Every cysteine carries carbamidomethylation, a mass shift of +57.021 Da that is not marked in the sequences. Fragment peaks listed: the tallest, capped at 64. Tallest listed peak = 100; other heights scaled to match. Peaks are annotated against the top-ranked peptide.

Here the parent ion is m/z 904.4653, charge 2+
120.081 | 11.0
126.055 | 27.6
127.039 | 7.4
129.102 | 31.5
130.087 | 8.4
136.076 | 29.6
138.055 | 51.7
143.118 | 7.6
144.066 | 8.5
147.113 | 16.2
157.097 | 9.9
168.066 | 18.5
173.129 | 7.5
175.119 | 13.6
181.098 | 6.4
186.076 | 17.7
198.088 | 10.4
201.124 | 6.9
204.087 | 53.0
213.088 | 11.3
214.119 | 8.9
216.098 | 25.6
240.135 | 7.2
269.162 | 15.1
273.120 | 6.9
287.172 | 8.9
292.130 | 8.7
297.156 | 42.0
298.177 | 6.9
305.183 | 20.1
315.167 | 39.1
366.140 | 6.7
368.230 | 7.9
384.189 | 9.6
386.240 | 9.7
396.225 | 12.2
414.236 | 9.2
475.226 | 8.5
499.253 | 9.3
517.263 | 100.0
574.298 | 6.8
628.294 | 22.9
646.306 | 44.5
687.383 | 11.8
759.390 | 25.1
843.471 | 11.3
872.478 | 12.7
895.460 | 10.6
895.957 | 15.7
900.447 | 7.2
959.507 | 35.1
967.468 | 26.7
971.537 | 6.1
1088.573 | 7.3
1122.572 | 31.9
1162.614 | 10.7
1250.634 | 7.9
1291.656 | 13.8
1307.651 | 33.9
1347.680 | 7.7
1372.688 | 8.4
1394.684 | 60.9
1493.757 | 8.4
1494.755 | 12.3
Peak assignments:
147.113,y1 +K
305.183,y3 +GT
517.263,y5 +PD
646.306,y6 +E
759.390,y7 +I
872.478,y8 +L
959.507,y9 +S
1122.572,y10 +Y
1250.634,y11 +Q
1307.651,y12 +G
1394.684,y13 +S
1493.757,y14 +V
157.097,b2 +VG
214.119,b3 +G
315.167,b4 +T
414.236,b5 +V
1162.614,b12
1291.656,b13 +E
130.087,y1-NH3
287.172,y3-H2O
499.253,y5-H2O
628.294,y6-H2O
297.156,b4-H2O
396.225,b5-H2O
129.102,a2
386.240,a5
895.460,precursor-H2O²⁺
173.129,TV-CO internal
198.088,GGT-H2O internal
201.124,TV internal
213.088,PD internal
216.098,GGT internal
273.120,SGQ internal
292.130,QY internal
136.076,Imm-Y
895.957,precursor-H2O²⁺ M+1
1494.755,y14 M+1
Peptide: VGGTVSGQYSLIEPDGTK (confidence 99%)
Elemental formula: C78H126N20O29
Mass error: +8.9 ppm
Matched intensity: 67%
Cleavages seen: 14 of 17
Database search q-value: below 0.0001

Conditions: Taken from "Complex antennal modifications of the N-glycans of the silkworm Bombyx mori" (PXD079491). Origin (species): Bombyx mori. Protease for the digest: trypsin. The instrument in this experiment was Q Exactive HF; ions were fragmented by HCD.